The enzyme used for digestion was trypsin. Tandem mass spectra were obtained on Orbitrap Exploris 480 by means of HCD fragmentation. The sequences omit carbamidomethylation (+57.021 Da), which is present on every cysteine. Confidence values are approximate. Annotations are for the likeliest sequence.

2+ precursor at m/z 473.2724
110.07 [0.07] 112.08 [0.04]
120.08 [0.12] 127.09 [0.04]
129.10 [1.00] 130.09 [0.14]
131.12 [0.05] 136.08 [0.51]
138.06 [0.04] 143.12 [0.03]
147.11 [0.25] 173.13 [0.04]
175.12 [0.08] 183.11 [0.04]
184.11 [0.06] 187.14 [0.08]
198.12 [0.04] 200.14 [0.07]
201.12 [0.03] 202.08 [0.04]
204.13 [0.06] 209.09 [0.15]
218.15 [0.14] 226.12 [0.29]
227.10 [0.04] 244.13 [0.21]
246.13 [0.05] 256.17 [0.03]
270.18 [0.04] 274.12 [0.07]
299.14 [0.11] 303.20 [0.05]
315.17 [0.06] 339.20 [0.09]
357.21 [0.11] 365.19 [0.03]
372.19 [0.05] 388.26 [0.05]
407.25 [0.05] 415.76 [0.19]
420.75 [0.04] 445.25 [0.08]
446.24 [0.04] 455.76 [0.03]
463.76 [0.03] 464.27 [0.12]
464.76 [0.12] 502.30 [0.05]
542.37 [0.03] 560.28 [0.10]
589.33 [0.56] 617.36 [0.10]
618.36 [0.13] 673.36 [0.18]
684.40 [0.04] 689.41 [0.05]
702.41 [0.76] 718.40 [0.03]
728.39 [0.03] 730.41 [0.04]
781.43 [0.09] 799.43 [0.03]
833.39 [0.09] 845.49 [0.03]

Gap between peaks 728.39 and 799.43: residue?
The peaks are 71.04 apart, matching alanine (A) with residue mass 71.04.

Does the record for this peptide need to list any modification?
Modifications to report: none.

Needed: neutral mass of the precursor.
944.530 Da, i.e. (m/z − 1.00728) × 2.

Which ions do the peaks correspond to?
- y1, 147.11
- y2, 218.15
- y4, 388.26
- y5, 502.30
- y6, 589.33
- y7, 702.41
- y8²⁺, 415.76
- b2, 244.13
- b3, 357.21
- b7, 728.39
- b8, 799.43
- y1-H2O, 129.10
- y1-NH3, 130.09
- y2-H2O, 200.14
- y2-NH3, 201.12
- y7-H2O, 684.40
- y8-NH3²⁺, 407.25
- b2-H2O, 226.12
- b3-H2O, 339.20
- b8-H2O, 781.43
- precursor-H2O²⁺, 464.27
- precursor-NH3²⁺, 464.76
- internal SN, 202.08
- internal LSN, 315.17
- internal LSNG, 372.19

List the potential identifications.
DKLSNGLAK (prob. 99%)

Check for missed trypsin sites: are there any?
n = 1; after K2.